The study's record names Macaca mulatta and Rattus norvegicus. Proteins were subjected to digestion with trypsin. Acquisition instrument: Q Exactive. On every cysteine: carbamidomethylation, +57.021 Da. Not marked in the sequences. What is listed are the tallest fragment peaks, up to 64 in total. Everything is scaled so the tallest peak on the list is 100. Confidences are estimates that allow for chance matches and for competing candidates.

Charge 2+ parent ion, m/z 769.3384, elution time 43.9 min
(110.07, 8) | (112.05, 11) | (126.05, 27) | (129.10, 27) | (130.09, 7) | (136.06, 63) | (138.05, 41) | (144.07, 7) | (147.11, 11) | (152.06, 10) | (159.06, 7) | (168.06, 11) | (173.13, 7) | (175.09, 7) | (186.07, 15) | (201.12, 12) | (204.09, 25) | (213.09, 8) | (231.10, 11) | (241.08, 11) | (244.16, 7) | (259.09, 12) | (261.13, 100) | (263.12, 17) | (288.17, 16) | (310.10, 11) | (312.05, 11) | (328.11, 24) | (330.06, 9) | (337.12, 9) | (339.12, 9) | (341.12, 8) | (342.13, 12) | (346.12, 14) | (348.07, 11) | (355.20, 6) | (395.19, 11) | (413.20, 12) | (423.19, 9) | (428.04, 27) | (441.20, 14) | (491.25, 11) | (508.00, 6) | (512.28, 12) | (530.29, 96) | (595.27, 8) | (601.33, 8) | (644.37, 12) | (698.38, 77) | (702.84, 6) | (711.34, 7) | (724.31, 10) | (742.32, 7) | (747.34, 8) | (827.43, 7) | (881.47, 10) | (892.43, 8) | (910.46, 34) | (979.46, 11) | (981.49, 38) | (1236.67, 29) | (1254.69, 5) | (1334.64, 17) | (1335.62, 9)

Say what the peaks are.
y1 +K: 147.11
y5: 530.29
y6 +A: 601.33
y7 +P: 698.38
y8 +E: 827.43
b2 +EE: 259.09
b3 +S: 346.12
y1-H2O: 129.10
y1-NH3: 130.09
y5-H2O: 512.28
y9-H3PO4: 910.46
y10-H3PO4: 981.49
y10-H3PO4(2+): 491.25
b2-H2O: 241.08
b3-H2O: 328.11
b4-H2O: 441.20
b7-H3PO4: 742.32
a2: 231.10
EPAP internal: 395.19

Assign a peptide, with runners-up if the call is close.
EESLAT(ph)EPAPGTQK
Estimated probability: 90%
Other contenders: none

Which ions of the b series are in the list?
b2 and b3.

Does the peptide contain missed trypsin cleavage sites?
The peptide contains none.

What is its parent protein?
Paralemmin-2 isoform a (PALM2, H9FPJ0, Macaca mulatta), residues 388 to 401.

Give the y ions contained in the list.
y1, y5, y6, y7 and y8.